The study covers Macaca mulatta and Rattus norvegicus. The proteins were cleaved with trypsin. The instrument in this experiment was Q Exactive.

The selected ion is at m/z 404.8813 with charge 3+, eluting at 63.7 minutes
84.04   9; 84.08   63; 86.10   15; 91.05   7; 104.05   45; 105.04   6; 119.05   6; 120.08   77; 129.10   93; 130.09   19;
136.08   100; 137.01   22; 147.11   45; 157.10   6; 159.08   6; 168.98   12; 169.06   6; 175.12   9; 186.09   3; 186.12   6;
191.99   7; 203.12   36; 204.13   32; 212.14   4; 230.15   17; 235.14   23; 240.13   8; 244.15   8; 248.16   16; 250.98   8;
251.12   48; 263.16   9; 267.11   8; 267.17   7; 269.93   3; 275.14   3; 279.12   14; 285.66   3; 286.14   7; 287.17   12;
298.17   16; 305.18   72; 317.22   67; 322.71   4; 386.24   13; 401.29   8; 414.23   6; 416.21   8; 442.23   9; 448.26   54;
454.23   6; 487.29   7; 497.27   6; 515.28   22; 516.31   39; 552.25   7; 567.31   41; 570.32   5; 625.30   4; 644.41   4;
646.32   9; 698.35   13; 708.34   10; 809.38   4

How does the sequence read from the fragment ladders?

The precursor m/z of 404.8813 at charge 3+ translates to a neutral mass of 1211.622 Da.

y-ion ladder, read starting at the C-terminus, from H2O plus a proton (19.018):
y1 147.11: +128.09 = K
y2 248.16: +101.05 = T
y3 305.18: +57.02 = G
y5 567.31: +262.13 = a gap that may be V + Y (this step gives no order)
y6 698.35: +131.04 = M
Last y ion to MH+: 514.28 = residues left unassigned

b series | from N-terminus | start H+ (1.007):
b2 230.15: +229.14 = a gap that may be K + T (this step gives no order)
b(n) 416.21: +186.06 = a gap that may be W, or A + D, or E + G (this step gives no order)
b(n) 515.28: +99.07 = V
b(n) 646.32: +131.04 = M
b(n) 809.38: +163.06 = Y

From b 809.38, y 305.18 and the neutral mass: 99.08 = V

Result: (229.14 Da)(186.06 Da)VMYVGTK, incomplete where a mass is shown.

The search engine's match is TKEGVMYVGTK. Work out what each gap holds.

TK weighs 229.143, for the gap of 229.14.
EG weighs 186.064, for the gap of 186.06.
Peptide mass: 1211.622 Da (calculated).

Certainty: high, 99%
Ion assignments: 136.08: imm. Y; 129.10: y1-H2O; 305.18: y3; 84.08: imm. K-NH3; 104.05: imm. M; 147.11: y1; 567.31: y5; 515.28: b5; 130.09: y1-NH3; 230.15: b2; 248.16: y2; 386.24: y4-H2O; 698.35: y6; 287.17: y3-H2O; 646.32: b6; 84.04: imm. E-H2O; 416.21: b4; 487.29: a5; 286.14: internal EGV; 414.23: internal KEGV; 497.27: b5-H2O; 809.38: b7; 212.14: b2-H2O